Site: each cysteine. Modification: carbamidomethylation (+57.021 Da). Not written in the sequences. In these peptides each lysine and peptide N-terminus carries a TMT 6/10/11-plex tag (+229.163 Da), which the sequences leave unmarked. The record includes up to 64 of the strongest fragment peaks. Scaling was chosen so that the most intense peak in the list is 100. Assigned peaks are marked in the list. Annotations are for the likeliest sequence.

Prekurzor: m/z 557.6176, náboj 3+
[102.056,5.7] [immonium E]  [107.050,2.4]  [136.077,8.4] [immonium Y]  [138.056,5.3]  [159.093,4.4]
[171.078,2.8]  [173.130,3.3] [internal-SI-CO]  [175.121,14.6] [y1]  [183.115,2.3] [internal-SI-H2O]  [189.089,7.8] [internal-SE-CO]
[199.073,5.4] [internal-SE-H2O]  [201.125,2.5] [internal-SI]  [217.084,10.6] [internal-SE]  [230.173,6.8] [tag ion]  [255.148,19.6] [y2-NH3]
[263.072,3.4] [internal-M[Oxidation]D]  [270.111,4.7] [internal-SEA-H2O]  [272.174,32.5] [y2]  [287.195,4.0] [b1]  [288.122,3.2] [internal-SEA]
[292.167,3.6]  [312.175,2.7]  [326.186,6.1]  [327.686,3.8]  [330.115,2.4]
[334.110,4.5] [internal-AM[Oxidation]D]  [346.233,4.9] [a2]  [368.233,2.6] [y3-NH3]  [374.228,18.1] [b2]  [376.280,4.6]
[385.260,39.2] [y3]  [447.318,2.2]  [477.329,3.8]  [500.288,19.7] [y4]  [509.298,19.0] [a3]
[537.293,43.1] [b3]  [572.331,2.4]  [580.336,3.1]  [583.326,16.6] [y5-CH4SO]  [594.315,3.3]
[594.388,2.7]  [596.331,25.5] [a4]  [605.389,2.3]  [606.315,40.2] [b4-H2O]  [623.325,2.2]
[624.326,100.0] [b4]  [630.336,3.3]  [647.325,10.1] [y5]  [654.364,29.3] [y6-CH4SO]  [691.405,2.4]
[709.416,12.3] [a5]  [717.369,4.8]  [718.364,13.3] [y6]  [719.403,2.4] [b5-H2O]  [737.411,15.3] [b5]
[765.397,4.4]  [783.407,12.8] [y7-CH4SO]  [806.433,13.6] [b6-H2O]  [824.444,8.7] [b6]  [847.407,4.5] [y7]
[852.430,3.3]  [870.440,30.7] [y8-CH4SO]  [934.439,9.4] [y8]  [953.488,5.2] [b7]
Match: GSYSISEAM[Oxidation]DLPR
Reliability: 99%
Other contenders: none in contention
Elemental formula: C68[13C]4H116N17[15N]O25S; Mass error: +7.5 ppm; Intensity explained: 89%; Bond coverage: 12 of 12; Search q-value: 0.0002; Residues the ladder does not order: none

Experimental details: Source organism: Desulfitobacterium hafniense DCB-2. Recorded for this sample: strain: DCB-2; material: cells; extract: OFF-Gel peptide fraction; fraction: 02. The protease used was trypsin. Instrument and fragmentation method: Orbitrap Fusion Lumos, HCD.